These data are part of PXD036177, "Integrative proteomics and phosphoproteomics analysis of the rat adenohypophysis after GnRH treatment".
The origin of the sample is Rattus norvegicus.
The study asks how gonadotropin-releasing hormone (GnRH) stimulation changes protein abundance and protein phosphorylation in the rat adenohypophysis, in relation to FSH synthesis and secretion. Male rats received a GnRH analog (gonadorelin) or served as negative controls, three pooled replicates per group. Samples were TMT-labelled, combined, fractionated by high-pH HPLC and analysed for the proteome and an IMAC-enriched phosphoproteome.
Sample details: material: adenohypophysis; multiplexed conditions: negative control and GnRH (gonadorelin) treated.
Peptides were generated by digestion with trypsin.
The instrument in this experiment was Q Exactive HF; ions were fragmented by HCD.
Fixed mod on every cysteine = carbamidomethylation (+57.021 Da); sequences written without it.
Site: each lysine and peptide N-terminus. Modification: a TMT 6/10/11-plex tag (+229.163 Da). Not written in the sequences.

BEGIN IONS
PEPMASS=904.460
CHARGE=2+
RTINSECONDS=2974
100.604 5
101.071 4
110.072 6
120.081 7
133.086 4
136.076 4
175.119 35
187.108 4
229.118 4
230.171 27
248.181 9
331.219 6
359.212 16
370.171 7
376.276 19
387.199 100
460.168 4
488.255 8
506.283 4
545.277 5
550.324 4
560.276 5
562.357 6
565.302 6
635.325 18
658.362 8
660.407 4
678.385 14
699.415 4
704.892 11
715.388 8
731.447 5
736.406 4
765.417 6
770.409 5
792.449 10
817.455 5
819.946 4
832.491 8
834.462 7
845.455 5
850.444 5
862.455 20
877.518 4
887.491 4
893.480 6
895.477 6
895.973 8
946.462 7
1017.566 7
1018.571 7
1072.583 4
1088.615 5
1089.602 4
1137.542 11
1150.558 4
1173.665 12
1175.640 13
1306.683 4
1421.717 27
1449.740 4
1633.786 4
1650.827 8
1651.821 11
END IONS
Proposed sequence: EEGLGFPSFLDPDR
Confidence in the match: 99%
Chemical formula: C79[13C]4H123N18[15N]O26 | Monoisotopic mass: 1806.8991 Da | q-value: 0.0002 | Protein: Family with sequence similarity 83, member H (Fam83h, A0A0G2K8J4) | Location: 554-567 | Species: Rattus norvegicus | Observed mass: 1806.905 Da | Order not fixed by the main ion series: P7-L10, P12-D13
Identified fragments: 387.199 y3; 175.119 y1; 1421.717 b11; 230.171 cleaved tag; 862.455 b6; 359.212 b1; 715.388 b5; 488.255 b2; 658.362 b4; 834.462 a6; 370.171 y3-NH3; 946.462 y8; 120.081 Imm-F; 331.219 a1; 560.276 int PSFLD; 545.277 b3; 1306.683 b10; 229.118 int LD; 1150.558 y10; 1633.786 b13